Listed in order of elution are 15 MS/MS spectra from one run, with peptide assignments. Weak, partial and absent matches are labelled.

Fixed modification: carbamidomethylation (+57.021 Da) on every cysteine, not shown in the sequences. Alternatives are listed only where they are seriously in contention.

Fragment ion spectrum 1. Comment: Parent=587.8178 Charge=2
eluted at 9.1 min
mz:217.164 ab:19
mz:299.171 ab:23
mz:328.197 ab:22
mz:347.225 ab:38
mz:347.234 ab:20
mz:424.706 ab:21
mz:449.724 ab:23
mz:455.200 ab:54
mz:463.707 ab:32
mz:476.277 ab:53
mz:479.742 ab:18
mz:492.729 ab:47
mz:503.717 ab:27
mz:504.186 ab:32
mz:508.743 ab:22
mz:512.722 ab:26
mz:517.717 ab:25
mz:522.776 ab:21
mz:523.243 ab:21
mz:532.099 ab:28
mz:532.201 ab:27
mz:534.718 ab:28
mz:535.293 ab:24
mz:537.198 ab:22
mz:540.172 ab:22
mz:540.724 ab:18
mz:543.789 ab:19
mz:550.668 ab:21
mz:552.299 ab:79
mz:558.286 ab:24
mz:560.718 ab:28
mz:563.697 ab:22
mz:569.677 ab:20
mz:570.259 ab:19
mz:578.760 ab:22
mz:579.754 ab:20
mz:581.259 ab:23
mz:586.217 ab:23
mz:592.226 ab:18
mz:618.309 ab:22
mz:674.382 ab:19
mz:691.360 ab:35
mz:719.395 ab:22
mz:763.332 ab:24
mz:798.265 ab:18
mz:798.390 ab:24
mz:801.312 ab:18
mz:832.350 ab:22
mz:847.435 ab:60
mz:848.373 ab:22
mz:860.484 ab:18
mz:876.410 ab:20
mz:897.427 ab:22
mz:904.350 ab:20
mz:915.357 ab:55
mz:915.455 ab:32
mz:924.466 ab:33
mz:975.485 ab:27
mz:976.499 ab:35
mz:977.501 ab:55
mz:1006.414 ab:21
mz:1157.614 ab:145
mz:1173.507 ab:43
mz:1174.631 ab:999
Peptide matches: {"AKQEELESLK": 0.90}
Calculated monoisotopic mass: 1173.6241 Da
Bonds covered: 6 of 9
Precursor neutral mass: 1173.621 Da
Identified fragments: 347.225 = y3+, 476.277 = y4+, 847.435 = y7+, 975.485 = y8+, 552.299 = y9++, 328.197 = b3+, 915.455 = b8+, 479.742 = y8-NH3++, 543.789 = y9-NH3++, 897.427 = b8-H2O+, 1174.631 = prec+

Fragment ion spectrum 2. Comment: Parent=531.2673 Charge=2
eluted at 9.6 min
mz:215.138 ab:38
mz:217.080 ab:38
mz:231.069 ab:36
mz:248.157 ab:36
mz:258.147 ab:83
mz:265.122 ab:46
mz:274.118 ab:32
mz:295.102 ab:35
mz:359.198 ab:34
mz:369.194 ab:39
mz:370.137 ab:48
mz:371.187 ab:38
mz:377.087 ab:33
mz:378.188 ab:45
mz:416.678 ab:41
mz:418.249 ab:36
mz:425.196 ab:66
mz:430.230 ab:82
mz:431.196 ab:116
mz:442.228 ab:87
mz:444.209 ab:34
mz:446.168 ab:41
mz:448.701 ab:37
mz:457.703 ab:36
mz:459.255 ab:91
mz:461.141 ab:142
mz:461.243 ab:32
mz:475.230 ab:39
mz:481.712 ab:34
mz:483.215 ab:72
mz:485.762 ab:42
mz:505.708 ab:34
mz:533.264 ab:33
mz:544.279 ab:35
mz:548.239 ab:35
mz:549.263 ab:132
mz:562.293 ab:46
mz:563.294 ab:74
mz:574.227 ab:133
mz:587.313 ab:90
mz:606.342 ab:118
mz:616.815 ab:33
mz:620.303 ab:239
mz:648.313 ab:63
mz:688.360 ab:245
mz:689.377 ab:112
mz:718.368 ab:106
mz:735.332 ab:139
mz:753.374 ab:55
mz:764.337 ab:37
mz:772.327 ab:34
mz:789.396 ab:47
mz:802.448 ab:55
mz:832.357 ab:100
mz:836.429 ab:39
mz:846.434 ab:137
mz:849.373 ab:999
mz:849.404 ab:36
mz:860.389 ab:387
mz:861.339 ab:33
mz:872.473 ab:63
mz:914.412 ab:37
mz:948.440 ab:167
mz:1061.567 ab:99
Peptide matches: {"LVNDACIEK": 0.99}
Calculated monoisotopic mass: 1060.5223 Da
Bonds covered: 5 of 8
Precursor neutral mass: 1060.520 Da
Identified fragments: 549.263 = y4+, 620.303 = y5+, 735.332 = y6+, 849.373 = y7+, 948.440 = y8+, 442.228 = b4+, 258.147 = y2-H2O+, 416.678 = y7-NH3++, 461.141 = int NDAC

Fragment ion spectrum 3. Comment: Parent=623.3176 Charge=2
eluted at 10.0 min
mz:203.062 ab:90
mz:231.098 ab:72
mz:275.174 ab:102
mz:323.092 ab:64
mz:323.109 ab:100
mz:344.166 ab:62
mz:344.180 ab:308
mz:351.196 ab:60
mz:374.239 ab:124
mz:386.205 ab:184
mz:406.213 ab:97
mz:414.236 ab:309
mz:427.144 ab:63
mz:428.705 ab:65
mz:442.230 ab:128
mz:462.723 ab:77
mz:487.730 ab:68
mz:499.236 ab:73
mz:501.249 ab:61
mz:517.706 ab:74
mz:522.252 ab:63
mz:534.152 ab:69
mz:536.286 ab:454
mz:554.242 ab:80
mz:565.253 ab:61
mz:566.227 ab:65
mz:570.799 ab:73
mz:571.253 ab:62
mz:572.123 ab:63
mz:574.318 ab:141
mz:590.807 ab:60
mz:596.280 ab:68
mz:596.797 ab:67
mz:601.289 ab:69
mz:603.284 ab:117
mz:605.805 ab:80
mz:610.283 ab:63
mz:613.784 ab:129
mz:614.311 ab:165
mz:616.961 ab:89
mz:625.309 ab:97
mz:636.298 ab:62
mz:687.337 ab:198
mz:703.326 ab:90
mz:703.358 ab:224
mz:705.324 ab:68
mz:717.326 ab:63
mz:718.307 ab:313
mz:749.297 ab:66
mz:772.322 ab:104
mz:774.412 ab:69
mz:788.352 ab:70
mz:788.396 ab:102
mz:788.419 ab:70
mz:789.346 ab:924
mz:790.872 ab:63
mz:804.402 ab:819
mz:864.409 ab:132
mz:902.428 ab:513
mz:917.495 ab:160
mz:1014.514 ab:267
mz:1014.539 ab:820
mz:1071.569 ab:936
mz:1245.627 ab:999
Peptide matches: {"SSGPITEAEVQK": 0.99}
Calculated monoisotopic mass: 1244.6248 Da
Bonds covered: 8 of 11
Precursor neutral mass: 1244.621 Da
Identified fragments: 275.174 = y2+, 374.239 = y3+, 574.318 = y5+, 703.358 = y6+, 804.402 = y7+, 917.495 = y8+, 1014.539 = y9+, 1071.569 = y10+, 536.286 = y10++, 442.230 = b5+, 570.799 = y11-H2O++, 414.236 = a5+, 614.311 = prec-H2O++, 1245.627 = prec+, 344.180 = int ITE

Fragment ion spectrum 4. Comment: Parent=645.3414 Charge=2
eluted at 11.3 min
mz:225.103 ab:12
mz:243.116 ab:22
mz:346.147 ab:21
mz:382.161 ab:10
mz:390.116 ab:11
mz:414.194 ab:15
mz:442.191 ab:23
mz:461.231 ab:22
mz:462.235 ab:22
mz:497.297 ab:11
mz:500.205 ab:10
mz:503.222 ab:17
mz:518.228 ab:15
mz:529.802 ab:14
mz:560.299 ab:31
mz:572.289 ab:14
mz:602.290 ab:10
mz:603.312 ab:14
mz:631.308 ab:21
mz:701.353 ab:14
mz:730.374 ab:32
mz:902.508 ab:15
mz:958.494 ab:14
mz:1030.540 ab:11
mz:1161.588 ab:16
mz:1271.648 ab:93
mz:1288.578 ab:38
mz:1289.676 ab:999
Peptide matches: {"KMEELVVENAK": 0.90}
Calculated monoisotopic mass: 1288.6697 Da
Bonds covered: 8 of 10
Precursor neutral mass: 1288.668 Da
Identified fragments: 461.231 = y4+, 560.299 = y5+, 1030.540 = y9+, 1161.588 = y10+, 518.228 = b4+, 631.308 = b5+, 730.374 = b6+, 958.494 = b8+, 572.289 = b10++, 243.116 = b2-NH3+, 1289.676 = prec+

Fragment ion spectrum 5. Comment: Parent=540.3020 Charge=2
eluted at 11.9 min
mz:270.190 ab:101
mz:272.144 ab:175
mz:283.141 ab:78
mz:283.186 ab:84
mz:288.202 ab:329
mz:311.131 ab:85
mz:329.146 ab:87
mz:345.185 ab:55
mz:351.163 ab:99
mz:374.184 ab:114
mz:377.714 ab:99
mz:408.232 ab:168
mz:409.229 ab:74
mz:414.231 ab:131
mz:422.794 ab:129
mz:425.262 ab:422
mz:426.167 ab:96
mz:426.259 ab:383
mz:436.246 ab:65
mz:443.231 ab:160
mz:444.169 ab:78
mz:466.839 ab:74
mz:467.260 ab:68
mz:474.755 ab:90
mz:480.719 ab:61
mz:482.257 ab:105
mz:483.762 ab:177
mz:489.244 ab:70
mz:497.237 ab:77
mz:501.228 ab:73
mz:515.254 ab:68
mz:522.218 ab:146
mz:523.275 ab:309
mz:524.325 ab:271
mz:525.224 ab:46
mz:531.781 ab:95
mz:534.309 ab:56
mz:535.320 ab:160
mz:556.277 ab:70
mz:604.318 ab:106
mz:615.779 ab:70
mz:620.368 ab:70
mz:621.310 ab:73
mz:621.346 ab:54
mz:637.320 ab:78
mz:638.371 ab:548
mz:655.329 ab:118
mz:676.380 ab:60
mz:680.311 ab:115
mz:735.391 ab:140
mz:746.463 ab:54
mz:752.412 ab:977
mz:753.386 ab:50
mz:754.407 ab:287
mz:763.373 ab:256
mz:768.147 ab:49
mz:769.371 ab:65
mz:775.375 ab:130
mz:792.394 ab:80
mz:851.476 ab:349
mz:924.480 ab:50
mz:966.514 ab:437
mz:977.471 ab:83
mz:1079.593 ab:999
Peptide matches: {"LDVNNVHIR": 0.99}
Calculated monoisotopic mass: 1078.5883 Da
Bonds covered: 7 of 8
Precursor neutral mass: 1078.589 Da
Identified fragments: 288.202 = y2+, 425.262 = y3+, 524.325 = y4+, 638.371 = y5+, 752.412 = y6+, 851.476 = y7+, 966.514 = y8+, 483.762 = y8++, 556.277 = b5+, 655.329 = b6+, 792.394 = b7+, 270.190 = y2-H2O+, 408.232 = y3-NH3+, 621.346 = y5-NH3+, 735.391 = y6-NH3+, 474.755 = y8-H2O++, 637.320 = b6-H2O+, 775.375 = b7-NH3+, 531.781 = prec-NH3++, 1079.593 = prec+, 329.146 = int DVN

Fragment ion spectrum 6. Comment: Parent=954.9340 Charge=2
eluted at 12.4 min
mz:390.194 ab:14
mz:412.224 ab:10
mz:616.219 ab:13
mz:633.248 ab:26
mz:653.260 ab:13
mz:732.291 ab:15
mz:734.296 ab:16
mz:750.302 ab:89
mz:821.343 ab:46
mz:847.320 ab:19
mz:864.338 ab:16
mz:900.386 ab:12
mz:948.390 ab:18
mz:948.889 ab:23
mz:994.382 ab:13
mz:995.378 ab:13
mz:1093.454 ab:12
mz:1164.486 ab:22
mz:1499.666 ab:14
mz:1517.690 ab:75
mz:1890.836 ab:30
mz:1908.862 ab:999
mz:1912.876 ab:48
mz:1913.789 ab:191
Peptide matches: {"IYDPELMRQEDEENK": 0.60}
Precursor neutral mass: 1907.853 Da
Identified fragments: 390.194 = y3+, 1517.690 = y12+, 1499.666 = y12-H2O+, 1908.862 = prec+

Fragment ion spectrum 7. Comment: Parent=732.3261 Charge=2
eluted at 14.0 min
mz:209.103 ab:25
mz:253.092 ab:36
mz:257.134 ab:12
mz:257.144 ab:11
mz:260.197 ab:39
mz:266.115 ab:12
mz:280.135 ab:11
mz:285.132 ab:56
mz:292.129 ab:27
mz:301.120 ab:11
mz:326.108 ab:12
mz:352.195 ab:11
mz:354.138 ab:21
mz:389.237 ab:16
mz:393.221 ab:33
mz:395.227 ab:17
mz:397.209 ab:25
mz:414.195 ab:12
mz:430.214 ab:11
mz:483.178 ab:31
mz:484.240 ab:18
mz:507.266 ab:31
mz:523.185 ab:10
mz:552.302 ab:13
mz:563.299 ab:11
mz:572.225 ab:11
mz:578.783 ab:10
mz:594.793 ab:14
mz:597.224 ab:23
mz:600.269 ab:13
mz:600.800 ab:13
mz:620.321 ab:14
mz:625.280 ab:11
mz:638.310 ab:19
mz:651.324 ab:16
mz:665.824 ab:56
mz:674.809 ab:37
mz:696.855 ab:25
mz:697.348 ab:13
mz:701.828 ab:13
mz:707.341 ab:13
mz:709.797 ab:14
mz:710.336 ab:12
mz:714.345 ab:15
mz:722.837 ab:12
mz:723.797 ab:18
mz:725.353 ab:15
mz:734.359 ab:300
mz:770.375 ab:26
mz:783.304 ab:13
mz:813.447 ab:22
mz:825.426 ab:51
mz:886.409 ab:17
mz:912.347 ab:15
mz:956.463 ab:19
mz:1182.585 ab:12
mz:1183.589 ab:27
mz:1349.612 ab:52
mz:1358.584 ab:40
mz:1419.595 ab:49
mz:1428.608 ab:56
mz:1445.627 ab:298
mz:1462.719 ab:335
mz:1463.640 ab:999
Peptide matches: {"DHTENWEYELK": 0.90}
Calculated monoisotopic mass: 1462.6365 Da
Bonds covered: 9 of 10
Precursor neutral mass: 1462.638 Da
Identified fragments: 260.197 = y2+, 389.237 = y3+, 552.302 = y4+, 674.809 = y10++, 253.092 = b2+, 354.138 = b3+, 483.178 = b4+, 597.224 = b5+, 783.304 = b6+, 912.347 = b7+, 1463.640 = prec+

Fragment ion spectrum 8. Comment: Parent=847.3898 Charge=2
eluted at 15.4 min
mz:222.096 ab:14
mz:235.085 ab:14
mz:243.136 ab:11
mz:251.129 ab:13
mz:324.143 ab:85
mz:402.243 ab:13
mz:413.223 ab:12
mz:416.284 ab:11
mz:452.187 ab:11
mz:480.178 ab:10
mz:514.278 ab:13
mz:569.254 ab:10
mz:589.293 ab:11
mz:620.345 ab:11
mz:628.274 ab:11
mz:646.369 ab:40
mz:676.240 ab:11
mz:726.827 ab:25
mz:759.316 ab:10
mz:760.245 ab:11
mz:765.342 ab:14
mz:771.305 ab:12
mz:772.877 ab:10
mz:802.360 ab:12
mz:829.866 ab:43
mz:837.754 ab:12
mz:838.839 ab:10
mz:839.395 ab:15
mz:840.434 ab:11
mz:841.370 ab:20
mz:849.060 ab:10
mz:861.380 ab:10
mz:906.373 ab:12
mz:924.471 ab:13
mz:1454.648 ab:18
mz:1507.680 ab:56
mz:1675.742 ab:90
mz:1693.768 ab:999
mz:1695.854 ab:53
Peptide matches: {"WHSASSDYNPFLNR": 0.90}
Calculated monoisotopic mass: 1692.7645 Da
Bonds covered: 6 of 13
Precursor neutral mass: 1692.765 Da
Identified fragments: 402.243 = y3+, 646.369 = y5+, 1507.680 = y13+, 324.143 = b2+, 569.254 = b5+, 771.305 = b7+, 1693.768 = prec+

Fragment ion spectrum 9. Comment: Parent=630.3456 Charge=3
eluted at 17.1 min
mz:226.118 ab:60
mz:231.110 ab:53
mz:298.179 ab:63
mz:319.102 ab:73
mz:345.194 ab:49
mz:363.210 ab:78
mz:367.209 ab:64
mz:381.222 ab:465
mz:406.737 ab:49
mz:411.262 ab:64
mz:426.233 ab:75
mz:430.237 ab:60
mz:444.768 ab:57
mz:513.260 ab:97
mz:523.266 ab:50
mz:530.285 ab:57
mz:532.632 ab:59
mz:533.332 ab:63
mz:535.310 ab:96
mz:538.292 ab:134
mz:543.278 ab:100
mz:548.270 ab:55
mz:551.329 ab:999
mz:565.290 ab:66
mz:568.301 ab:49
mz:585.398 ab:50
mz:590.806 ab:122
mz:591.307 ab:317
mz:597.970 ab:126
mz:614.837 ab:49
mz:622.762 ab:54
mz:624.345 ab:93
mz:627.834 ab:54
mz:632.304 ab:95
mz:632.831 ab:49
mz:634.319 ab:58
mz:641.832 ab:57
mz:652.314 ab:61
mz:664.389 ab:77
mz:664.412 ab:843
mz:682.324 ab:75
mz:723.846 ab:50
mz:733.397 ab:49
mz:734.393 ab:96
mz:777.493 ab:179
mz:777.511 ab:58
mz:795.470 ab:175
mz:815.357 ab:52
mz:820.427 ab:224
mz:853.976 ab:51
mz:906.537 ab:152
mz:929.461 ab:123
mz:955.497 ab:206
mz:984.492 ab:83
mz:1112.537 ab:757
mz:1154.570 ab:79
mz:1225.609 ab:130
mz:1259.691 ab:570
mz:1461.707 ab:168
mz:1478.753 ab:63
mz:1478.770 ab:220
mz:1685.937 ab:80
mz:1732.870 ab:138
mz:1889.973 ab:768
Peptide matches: {"SPILHNTGYEILGLPHK": 0.99}
Calculated monoisotopic mass: 1888.0207 Da
Bonds covered: 8 of 16
Precursor neutral mass: 1888.015 Da
Identified fragments: 381.222 = y3+, 551.329 = y5+, 664.412 = y6+, 777.493 = y7+, 906.537 = y8+, 535.310 = y9++, 1478.770 = y13+, 298.179 = b3+, 411.262 = b4+, 820.427 = b8+, 1112.537 = b10+, 1225.609 = b11+, 363.210 = y3-H2O+, 444.768 = y8-H2O++, 624.345 = prec-H2O+++

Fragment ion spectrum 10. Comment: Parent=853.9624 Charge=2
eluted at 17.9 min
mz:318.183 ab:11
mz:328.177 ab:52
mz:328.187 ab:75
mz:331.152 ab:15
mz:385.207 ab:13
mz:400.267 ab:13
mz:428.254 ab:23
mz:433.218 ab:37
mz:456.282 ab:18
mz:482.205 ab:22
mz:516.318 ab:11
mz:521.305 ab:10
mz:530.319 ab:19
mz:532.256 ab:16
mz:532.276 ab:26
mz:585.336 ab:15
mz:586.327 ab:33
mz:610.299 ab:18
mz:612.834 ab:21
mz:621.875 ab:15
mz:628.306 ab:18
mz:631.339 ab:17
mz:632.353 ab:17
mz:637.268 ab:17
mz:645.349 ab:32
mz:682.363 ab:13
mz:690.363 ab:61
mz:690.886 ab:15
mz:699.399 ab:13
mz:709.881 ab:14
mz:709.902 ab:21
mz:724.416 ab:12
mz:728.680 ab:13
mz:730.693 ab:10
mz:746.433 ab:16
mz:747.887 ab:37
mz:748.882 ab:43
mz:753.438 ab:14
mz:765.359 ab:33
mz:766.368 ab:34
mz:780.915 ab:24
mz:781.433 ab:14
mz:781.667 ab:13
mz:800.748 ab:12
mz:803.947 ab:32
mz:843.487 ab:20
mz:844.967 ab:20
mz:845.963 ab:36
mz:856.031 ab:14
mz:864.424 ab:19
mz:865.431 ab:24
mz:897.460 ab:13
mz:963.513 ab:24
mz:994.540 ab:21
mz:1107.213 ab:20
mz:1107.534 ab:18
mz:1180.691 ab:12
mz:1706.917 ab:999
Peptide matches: {"LVDVGFLVVHQTHDK": 0.99}
Calculated monoisotopic mass: 1705.9152 Da
Bonds covered: 8 of 14
Precursor neutral mass: 1705.910 Da
Identified fragments: 628.306 = y5+, 765.359 = y6+, 864.424 = y7+, 963.513 = y8+, 690.363 = y12++, 747.887 = y13++, 328.187 = b3+, 631.339 = b6+, 843.487 = b8+, 780.915 = b14++, 610.299 = y5-H2O+, 844.967 = prec-H2O++, 1706.917 = prec+

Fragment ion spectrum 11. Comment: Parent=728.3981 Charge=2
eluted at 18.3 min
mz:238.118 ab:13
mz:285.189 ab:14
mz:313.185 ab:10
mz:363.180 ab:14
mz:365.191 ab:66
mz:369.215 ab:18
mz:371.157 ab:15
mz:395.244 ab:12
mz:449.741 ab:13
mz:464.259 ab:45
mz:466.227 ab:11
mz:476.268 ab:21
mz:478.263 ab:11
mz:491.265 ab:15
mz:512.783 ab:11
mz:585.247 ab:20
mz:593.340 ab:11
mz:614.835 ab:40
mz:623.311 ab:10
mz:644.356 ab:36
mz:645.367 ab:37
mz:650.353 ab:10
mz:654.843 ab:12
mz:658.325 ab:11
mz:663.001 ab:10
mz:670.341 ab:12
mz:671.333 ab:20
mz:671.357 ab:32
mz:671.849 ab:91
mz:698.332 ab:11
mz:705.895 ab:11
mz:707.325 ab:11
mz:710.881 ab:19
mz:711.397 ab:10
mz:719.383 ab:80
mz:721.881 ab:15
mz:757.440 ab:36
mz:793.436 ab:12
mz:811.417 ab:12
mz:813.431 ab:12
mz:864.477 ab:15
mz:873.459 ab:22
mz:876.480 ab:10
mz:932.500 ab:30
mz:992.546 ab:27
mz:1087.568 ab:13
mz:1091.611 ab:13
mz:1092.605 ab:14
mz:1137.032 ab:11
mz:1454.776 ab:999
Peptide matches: {"NLHVQFATLGDLK": 0.90}
Calculated monoisotopic mass: 1454.7882 Da
Bonds covered: 5 of 12
Precursor neutral mass: 1454.782 Da
Identified fragments: 864.477 = y8+, 992.546 = y9+, 1091.611 = y10+, 614.835 = y11++, 365.191 = b3+, 464.259 = b4+, 512.783 = b9++, 719.383 = prec-H2O++, 1092.605 = y10+ iso1

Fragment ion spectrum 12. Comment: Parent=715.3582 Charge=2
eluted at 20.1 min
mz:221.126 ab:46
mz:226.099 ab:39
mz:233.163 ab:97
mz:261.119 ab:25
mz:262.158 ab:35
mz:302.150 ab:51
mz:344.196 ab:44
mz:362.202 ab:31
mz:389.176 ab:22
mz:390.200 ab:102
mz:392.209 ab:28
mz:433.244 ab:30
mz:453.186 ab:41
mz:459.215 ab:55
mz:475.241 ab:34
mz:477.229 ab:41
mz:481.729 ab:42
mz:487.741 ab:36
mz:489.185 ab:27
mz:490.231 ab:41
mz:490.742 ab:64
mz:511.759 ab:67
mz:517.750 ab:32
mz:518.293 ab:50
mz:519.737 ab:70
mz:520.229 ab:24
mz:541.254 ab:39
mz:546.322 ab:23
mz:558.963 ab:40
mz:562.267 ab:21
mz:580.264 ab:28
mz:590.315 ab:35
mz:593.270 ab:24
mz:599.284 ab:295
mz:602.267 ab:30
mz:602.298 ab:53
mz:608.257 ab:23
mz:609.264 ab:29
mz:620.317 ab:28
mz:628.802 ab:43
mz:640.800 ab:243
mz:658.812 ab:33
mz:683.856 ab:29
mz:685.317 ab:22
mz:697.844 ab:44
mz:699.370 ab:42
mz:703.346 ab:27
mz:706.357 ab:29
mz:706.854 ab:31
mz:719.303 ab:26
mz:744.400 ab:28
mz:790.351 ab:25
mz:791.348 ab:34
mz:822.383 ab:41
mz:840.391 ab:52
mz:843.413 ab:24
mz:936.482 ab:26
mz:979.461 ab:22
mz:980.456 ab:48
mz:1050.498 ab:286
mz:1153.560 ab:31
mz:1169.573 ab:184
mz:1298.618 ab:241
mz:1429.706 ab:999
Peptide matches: {"EYFPRFLTDNK": 0.85}
Calculated monoisotopic mass: 1428.7038 Da
Bonds covered: 3 of 10
Precursor neutral mass: 1428.702 Da
Identified fragments: 477.229 = y4+, 590.315 = y5+, 840.391 = b6+, 1169.573 = b9+, 459.215 = y4-H2O+, 822.383 = b6-H2O+, 706.357 = prec-H2O++, 706.854 = prec-NH3++, 1429.706 = prec+

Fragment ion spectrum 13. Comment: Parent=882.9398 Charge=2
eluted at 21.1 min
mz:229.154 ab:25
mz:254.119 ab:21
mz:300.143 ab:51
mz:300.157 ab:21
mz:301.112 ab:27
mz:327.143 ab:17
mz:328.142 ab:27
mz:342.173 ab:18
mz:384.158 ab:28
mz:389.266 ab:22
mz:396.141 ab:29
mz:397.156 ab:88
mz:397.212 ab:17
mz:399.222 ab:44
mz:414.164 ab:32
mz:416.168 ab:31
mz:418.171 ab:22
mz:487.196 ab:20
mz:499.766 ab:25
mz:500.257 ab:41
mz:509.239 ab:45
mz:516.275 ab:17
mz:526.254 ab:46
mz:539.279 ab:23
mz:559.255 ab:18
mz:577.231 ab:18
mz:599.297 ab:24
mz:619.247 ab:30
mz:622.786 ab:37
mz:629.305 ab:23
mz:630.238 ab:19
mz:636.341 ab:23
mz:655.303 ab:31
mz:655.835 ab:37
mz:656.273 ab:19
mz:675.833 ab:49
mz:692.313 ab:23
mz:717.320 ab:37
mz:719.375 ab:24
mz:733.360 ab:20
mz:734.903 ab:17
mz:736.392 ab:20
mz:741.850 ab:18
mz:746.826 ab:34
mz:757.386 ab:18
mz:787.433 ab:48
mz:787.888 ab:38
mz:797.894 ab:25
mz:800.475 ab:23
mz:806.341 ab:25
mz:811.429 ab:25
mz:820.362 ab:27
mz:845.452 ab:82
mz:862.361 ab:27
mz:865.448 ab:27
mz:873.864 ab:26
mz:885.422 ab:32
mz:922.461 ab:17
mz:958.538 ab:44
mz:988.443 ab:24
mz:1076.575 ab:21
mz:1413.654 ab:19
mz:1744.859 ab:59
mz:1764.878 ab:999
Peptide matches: {"GLIDLHSFNLESYEK": 0.90}
Calculated monoisotopic mass: 1763.8730 Da
Bonds covered: 5 of 14
Precursor neutral mass: 1763.865 Da
Identified fragments: 526.254 = y4+, 655.303 = y5+, 797.894 = y13++, 399.222 = b4+, 736.392 = b7+, 865.448 = b8-H2O+, 1764.878 = prec+

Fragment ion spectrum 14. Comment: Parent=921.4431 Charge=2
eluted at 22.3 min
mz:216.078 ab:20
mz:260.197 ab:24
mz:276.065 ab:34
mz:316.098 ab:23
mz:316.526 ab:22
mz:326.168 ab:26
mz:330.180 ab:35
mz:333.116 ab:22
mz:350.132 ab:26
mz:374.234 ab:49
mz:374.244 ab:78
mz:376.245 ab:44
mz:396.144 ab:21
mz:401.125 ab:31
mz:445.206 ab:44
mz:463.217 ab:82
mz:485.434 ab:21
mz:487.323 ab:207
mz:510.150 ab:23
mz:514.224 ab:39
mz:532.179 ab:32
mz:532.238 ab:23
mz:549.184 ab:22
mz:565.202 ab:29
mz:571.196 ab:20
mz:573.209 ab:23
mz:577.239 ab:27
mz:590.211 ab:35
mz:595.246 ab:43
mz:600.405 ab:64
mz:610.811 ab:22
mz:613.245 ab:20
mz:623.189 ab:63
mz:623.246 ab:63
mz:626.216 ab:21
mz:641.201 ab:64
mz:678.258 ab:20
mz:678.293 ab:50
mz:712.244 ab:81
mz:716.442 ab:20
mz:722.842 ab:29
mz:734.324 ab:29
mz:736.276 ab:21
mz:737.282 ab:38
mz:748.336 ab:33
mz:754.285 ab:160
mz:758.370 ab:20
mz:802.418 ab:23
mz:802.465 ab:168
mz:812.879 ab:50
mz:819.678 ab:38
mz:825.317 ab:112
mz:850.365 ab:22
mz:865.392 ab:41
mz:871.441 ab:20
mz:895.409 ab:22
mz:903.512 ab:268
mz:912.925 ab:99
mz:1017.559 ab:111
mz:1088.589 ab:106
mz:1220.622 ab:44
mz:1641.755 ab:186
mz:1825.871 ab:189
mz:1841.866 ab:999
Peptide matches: {"LSFDCMANTSDILNLK": 0.99}
Calculated monoisotopic mass: 1840.8699 Da
Bonds covered: 10 of 15
Precursor neutral mass: 1840.872 Da
Identified fragments: 260.197 = y2+, 487.323 = y4+, 600.405 = y5+, 802.465 = y7+, 903.512 = y8+, 1017.559 = y9+, 1088.589 = y10+, 1641.755 = y14+, 463.217 = b4+, 623.246 = b5+, 754.285 = b6+, 825.317 = b7+, 330.180 = b3-H2O+, 445.206 = b4-H2O+, 736.276 = b6-H2O+, 912.925 = prec-NH3++, 1841.866 = prec+, 276.065 = int DC, 350.132 = int SFD

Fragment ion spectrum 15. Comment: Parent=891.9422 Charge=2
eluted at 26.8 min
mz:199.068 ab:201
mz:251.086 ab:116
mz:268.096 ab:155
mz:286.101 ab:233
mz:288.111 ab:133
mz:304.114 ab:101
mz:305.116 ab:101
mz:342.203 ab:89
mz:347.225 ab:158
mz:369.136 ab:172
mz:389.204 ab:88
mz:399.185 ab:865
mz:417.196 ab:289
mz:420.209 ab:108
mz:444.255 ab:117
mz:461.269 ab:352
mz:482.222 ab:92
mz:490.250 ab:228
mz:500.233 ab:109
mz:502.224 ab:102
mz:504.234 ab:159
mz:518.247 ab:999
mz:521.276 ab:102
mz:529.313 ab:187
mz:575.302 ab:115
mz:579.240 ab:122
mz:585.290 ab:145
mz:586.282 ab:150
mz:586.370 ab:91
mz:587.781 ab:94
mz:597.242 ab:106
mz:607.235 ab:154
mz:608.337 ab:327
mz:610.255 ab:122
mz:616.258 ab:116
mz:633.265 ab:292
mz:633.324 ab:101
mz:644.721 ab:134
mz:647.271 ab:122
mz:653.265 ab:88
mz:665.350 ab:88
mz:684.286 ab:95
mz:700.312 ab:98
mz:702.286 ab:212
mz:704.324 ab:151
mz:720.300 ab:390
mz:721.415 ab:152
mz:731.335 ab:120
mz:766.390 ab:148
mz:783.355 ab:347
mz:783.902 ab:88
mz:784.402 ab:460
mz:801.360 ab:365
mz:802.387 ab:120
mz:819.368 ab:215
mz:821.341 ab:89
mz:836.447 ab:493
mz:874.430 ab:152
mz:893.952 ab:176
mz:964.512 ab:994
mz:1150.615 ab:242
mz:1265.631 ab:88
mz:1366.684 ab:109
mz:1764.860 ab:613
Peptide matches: {"DTSLTDSVQDLFNSLK": 0.99}
Calculated monoisotopic mass: 1781.8683 Da
Bonds covered: 12 of 15
Precursor neutral mass: 1781.870 Da
Identified fragments: 347.225 = y3+, 461.269 = y4+, 608.337 = y5+, 721.415 = y6+, 836.447 = y7+, 964.512 = y8+, 1150.615 = y10+, 1265.631 = y11+, 633.324 = y11++, 1366.684 = y12+, 783.902 = y14++, 304.114 = b3+, 417.196 = b4+, 518.247 = b5+, 633.265 = b6+, 720.300 = b7+, 819.368 = b8+, 199.068 = b2-H2O+, 286.101 = b3-H2O+, 399.185 = b4-H2O+, 500.233 = b5-H2O+, 702.286 = b7-H2O+, 801.360 = b8-H2O+, 389.204 = a4+, 490.250 = a5+

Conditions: Biological source: Saccharomyces cerevisiae. Sample conditions: strain: BY4741; material: isolated vacuoles; genotype: vps35 deletion; time: stationary phase. Enzyme: trypsin. Tandem mass spectra were obtained on timsTOF Pro.